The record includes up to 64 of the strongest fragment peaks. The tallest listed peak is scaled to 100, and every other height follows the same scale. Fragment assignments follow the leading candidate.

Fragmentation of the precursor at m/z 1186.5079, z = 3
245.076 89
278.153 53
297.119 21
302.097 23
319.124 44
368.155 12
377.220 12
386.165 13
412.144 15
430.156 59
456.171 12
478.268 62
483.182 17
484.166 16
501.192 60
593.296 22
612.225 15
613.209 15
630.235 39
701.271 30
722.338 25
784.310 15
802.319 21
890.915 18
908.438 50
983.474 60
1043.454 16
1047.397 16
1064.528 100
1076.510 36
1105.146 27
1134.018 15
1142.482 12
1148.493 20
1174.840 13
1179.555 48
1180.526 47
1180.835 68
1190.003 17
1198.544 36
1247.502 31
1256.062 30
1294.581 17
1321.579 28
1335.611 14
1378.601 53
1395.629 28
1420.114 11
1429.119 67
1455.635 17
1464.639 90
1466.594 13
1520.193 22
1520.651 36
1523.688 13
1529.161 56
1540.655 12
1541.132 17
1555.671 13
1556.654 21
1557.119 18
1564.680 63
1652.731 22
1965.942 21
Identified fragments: 278.153 y2, 377.220 y3, 478.268 y4, 593.296 y5, 722.338 y6, 908.438 y8, 1064.528 y10, 1179.555 y11, 1294.581 y12, 1395.629 y13, 1523.688 y14, 1652.731 y15, 890.915 y16^2+, 1965.942 y18, 983.474 y18^2+, 1076.510 y20^2+, 1134.018 y21^2+, 1198.544 y22^2+, 1256.062 y23^2+, 1321.579 y24^2+, 1378.601 y25^2+, 1429.119 y26^2+, 1464.639 y27^2+, 1529.161 y28^2+, 1564.680 y29^2+, 1105.146 y31^3+, 245.076 b2, 302.097 b3, 430.156 b4, 501.192 b5, 630.235 b6, 701.271 b7, 802.319 b8, 1047.397 b10, 1247.502 b23^2+, 1420.114 y26-18^2+, 1455.635 y27-18^2+, 1520.651 y28-17^2+, 1555.671 y29-18^2+, 412.144 b4-18, 483.182 b5-18, 484.166 b5-17, 612.225 b6-18, 613.209 b6-17, 784.310 b8-18, 1180.835 precursor-17^3+, 386.165 int EGQA
Interpretation: DEGQAEATNMDEDADGKKEQTDDGVSVEDTVMK, probability 99%
Theoretical neutral mass: 3556.4941 Da
Mass error: +2.2 ppm
Explained intensity: 84%
Bonds covered: 26 of 32
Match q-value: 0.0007
Order taken from the database: D1-E2, A14-D15, G16-K17, G24-V25, S26-V27, M32-K33

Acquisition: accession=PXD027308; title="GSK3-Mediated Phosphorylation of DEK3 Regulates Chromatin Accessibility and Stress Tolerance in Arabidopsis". Source species: Arabidopsis thaliana. Protein cleavage by trypsin. The measurements used Q Exactive as the mass spectrometer and HCD for fragmentation.